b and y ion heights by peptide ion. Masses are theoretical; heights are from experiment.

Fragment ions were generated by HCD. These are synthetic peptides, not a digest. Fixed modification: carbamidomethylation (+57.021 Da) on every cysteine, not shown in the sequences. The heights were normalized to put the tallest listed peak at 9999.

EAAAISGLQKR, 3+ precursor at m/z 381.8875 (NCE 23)
[175.119, 200] "y1"
[201.087, 300] "b2"
[301.193, 600] "y5 2+"
[344.709, 7997] "y6 2+"
[401.251, 9999] "y7 2+"
[431.272, 300] "y3"
[436.769, 7299] "y8 2+"
[472.288, 6201] "y9 2+"
[507.806, 700] "y10 2+"
[544.357, 100] "y4"
[601.378, 700] "y5"
[688.410, 1800] "y6"
[801.494, 200] "y7"

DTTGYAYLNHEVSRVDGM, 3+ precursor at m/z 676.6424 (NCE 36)
[150.058, 5244] "y1"
[207.080, 1097] "y2"
[217.082, 7924] "b2"
[322.107, 975] "y3"
[421.175, 366] "y4"
[515.243, 6220] "y9 2+"
[572.264, 4511] "y10 2+"
[577.276, 1586] "y5"
[628.806, 3659] "y11 2+"
[664.308, 4755] "y6"
[710.338, 7558] "y12 2+"
[745.856, 9999] "y13 2+"
[763.377, 7441] "y7"
[804.376, 488] "b14 2+"
[827.388, 3293] "y14 2+"
[855.899, 8046] "y15 2+"
[892.419, 6708] "y8"
[906.423, 4145] "y16 2+"
[1029.478, 4633] "y9"
[1143.521, 5122] "y10"
[1256.605, 1950] "y11"
[1419.669, 366] "y12"

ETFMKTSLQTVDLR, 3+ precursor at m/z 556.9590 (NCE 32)
[175.119, 4499] "y1"
[231.098, 800] "b2"
[288.203, 9999] "y2"
[403.230, 3000] "y3"
[502.298, 2300] "y4"
[580.835, 1200] "y10 2+"
[603.346, 7201] "y5"
[646.356, 600] "y11 2+"
[719.890, 800] "y12 2+"
[731.405, 3000] "y6"
[738.349, 300] "b6"
[770.414, 300] "y13 2+"
[844.489, 500] "y7"
[931.521, 900] "y8"
[1032.568, 1600] "y9"
[1160.663, 300] "y10"

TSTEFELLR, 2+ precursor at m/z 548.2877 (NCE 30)
[175.119, 1300] "y1"
[189.087, 3798] "b2"
[288.203, 1200] "y2"
[290.135, 300] "b3"
[339.203, 300] "y5 2+"
[401.287, 1899] "y3"
[419.177, 500] "b4"
[454.248, 600] "y7 2+"
[530.330, 3401] "y4"
[677.398, 9999] "y5"
[806.441, 5600] "y6"
[907.488, 7900] "y7"
[994.520, 1300] "y8"

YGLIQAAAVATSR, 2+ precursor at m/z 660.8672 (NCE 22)
[175.119, 100] "y1"
[221.092, 1100] "b2"
[262.151, 600] "y2"
[334.176, 6298] "b3"
[363.199, 1300] "y3"
[434.236, 3100] "y4"
[437.741, 600] "y9 2+"
[447.260, 3601] "b4"
[494.283, 1999] "y10 2+"
[533.304, 2199] "y5"
[550.825, 800] "y11 2+"
[575.319, 2300] "b5"
[579.336, 200] "y12 2+"
[604.341, 3501] "y6"
[646.356, 2199] "b6"
[675.378, 5898] "y7"
[717.393, 1400] "b7"
[746.416, 6899] "y8"
[788.430, 900] "b8"
[874.474, 9999] "y9"
[887.499, 1000] "b9"
[958.536, 400] "b10"
[987.558, 2099] "y10"
[1100.642, 100] "y11"
[1157.664, 200] "y12"

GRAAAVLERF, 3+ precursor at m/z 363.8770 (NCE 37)
[166.086, 1100] "y1"
[214.130, 1100] "b2"
[226.119, 400] "y3 2+"
[285.167, 1800] "b3"
[322.187, 1999] "y2"
[356.204, 3999] "b4"
[427.241, 9999] "b5"
[451.230, 4899] "y3"
[526.310, 1800] "b6"
[564.314, 6601] "y4"
[663.382, 600] "y5"

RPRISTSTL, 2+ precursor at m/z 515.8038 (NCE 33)
[132.102, 4299] "y1"
[233.150, 6201] "y2"
[254.161, 1600] "b2"
[262.177, 700] "b4 2+"
[305.693, 1400] "b5 2+"
[320.182, 600] "y3"
[356.217, 1800] "b6 2+"
[399.733, 3300] "b7 2+"
[410.262, 400] "b3"
[437.753, 400] "y8 2+"
[450.257, 8998] "b8 2+"
[777.446, 1600] "y7"
[798.458, 400] "b7"
[874.499, 9999] "y8"
[899.506, 400] "b8"

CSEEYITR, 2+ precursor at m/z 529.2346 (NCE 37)
[175.119, 4799] "y1"
[248.070, 2700] "b2"
[276.167, 5297] "y2"
[377.113, 1500] "b3"
[389.251, 4499] "y3"
[506.155, 400] "b4"
[552.314, 9999] "y4"
[681.357, 8700] "y5"
[810.399, 9599] "y6"
[897.431, 7499] "y7"